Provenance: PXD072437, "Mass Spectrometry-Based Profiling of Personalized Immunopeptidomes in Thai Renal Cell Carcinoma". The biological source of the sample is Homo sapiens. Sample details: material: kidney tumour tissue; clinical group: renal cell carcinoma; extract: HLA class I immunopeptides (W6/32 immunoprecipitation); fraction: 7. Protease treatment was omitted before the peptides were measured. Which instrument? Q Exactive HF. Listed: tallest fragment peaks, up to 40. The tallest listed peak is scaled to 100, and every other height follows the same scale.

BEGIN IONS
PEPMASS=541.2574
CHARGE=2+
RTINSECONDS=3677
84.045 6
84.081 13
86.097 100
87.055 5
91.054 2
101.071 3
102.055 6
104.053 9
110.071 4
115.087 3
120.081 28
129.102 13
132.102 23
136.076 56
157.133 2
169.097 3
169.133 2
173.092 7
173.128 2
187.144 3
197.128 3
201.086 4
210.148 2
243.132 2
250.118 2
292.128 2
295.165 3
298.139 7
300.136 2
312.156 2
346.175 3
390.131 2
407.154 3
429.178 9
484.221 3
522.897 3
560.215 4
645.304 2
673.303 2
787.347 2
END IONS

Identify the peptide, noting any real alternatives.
{"MPAEMLNYI": 0.99}

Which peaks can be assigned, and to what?
132.10 -> y(1) | 295.17 -> y(2) | 300.14 -> b(3) | 429.18 -> b(4) | 560.22 -> b(5) | 673.30 -> b(6) | 787.35 -> b(7) | 645.30 -> a(6) | 169.10 -> int PA | 173.09 -> int AE-CO | 201.09 -> int AE | 298.14 -> int PAE | 84.05 -> imm. E-H2O | 86.10 -> imm. L/I | 87.06 -> imm. N | 102.06 -> imm. E | 104.05 -> imm. M | 136.08 -> imm. Y

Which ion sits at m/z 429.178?
The peak at m/z 429.178 comes from b(4), that is, the first 4 residues (MPAE), charge 1+.

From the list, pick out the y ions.
y1 and y2.

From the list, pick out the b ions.
b3, b4, b5, b6 and b7.

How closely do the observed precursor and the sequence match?
The error is +1.7 ppm relative to the theoretical m/z of 541.2565.